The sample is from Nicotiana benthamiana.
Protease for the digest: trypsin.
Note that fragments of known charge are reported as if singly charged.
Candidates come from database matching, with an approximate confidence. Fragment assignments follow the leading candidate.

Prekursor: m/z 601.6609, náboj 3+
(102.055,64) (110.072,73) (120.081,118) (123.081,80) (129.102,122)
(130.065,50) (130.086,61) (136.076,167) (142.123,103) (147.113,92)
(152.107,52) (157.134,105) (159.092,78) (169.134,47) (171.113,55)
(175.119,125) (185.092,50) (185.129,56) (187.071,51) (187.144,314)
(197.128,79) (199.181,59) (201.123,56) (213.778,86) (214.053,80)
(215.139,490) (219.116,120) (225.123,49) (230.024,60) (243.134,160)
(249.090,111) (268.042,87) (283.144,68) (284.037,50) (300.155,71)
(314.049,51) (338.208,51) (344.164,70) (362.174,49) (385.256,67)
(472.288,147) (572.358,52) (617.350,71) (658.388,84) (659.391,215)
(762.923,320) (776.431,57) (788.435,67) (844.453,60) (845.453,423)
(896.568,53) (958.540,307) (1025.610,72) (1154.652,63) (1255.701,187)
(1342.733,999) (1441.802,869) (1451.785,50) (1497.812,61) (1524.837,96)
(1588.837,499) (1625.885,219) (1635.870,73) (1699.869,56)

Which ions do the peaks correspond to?
ion	m/z
immonium E	102.055
y1	175.119
a2	187.144
b2-H2O	197.128
b2	215.139
internal EI-H2O	225.123
internal EI	243.134
internal TM(+15.99)	249.090
b3-H2O	344.164
b3	362.174
y14(2+)	845.453
y7	896.568
y8	1025.610
y9	1154.652
y10	1255.701
y11	1342.733
y12	1441.802
y13-CH4SO	1524.837
y13	1588.837
y14-CH4SO	1625.885

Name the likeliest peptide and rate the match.
- LTM(+15.99)VSTEEIILERPR, near certain

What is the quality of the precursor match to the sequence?
Calculated m/z: 601.6609; error: 0.0 ppm.

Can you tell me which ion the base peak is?
The ion observed at m/z 1342.733 is y11. It represents the last 11 residues (STEEIILERPR), charge 1+.

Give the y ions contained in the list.
y1, y7, y8, y9, y10, y11, y12, y13 and y14.

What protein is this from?
Eukaryotic translation initiation factor 3 subunit G (LOC104243706, A0A1U7Y281, Nicotiana sylvestris), residues 96 to 110; the same sequence is also encoded elsewhere (other genes: 1).